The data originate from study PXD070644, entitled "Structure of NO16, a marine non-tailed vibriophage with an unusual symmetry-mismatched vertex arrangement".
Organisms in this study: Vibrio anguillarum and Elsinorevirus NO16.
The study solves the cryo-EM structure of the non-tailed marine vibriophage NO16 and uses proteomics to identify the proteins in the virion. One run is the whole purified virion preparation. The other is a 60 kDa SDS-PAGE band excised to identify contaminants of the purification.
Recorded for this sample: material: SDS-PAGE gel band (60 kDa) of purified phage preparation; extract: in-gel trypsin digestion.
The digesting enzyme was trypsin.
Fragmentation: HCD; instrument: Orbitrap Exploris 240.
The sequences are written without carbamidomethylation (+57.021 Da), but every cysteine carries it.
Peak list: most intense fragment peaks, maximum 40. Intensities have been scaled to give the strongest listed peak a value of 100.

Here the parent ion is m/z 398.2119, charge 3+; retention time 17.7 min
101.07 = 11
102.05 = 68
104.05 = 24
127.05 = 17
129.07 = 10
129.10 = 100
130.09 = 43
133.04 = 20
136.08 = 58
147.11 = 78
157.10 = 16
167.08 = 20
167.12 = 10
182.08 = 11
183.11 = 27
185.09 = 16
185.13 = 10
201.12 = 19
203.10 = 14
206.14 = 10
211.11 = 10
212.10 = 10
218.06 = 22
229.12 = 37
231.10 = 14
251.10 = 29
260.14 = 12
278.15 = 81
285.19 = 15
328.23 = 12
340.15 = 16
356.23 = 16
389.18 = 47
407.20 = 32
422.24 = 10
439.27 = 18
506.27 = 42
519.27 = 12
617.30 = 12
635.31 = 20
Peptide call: KVGATTEVEMK
Chance of being right: 99%
Not ruled out: n/a
Modifications: none; Calculated mass: 1191.6169 Da; Cleavages seen: 7 of 10; Protein's organism: Vibrio anguillarum; Stretches of unproven order: K1-G3
Fragment assignments:
101.07 = 11 = int. GA-CO
102.05 = 68 = imm. E
104.05 = 24 = imm. M
127.05 = 17 = ?
129.07 = 10 = int. GA
129.10 = 100 = y1-H2O
130.09 = 43 = y1-NH3
133.04 = 20 = ?
136.08 = 58 = ?
147.11 = 78 = y1
157.10 = 16 = int. VG
167.08 = 20 = ?
167.12 = 10 = ?
182.08 = 11 = ?
183.11 = 27 = ?
185.09 = 16 = int. TT-H2O
185.13 = 10 = ?
201.12 = 19 = int. EV-CO
203.10 = 14 = int. TT
206.14 = 10 = ?
211.11 = 10 = int. EV-H2O
212.10 = 10 = ?
218.06 = 22 = ?
229.12 = 37 = int. EV
231.10 = 14 = int. TE
251.10 = 29 = ?
260.14 = 12 = y2-H2O
278.15 = 81 = y2
285.19 = 15 = b3
328.23 = 12 = a4
340.15 = 16 = ?
356.23 = 16 = b4
389.18 = 47 = y3-H2O
407.20 = 32 = y3
422.24 = 10 = ?
439.27 = 18 = b5-H2O
506.27 = 42 = y4
519.27 = 12 = ?
617.30 = 12 = y5-H2O
635.31 = 20 = y5